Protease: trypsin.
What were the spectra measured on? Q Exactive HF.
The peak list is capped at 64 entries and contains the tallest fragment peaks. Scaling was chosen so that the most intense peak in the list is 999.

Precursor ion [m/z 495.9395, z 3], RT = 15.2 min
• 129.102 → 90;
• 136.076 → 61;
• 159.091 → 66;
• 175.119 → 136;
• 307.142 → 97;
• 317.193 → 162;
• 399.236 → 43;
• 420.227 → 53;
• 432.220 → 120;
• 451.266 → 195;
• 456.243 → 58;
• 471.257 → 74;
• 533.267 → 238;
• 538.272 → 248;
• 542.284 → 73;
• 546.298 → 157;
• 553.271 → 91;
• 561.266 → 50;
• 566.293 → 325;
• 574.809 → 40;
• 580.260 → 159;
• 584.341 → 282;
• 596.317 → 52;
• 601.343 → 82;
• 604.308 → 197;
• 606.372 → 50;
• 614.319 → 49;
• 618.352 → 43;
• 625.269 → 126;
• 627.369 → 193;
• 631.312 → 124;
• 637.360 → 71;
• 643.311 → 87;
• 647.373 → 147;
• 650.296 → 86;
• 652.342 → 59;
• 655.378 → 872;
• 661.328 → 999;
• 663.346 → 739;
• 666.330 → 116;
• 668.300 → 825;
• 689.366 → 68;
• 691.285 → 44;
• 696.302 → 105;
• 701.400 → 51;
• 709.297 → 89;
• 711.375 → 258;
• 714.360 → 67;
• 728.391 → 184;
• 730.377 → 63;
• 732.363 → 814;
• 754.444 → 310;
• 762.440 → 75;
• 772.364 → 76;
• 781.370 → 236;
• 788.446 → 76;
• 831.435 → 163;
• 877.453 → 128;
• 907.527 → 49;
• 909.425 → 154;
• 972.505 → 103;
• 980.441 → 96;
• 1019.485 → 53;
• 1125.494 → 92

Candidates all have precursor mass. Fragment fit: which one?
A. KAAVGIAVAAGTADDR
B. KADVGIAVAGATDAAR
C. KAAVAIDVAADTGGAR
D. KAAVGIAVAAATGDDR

The answer is B.

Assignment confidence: 0.99
Fragment annotation: 661.328: y7; 655.378: b7; 732.363: y8; 754.444: b8; 584.341: b6; 533.267: y5; 604.308: y6; 831.435: y9; 317.193: y3; 175.119: y1; 432.220: y4; 643.311: y7-H2O; 471.257: b5; 637.360: b7-H2O; 714.360: y8-H2O
Probably mixed in: KM(ox)YADAEPDYLR/3 at m/z 496.57, with 451.266: y3; 566.293: y4; 625.269: b5; 663.346: y5; 696.302: b6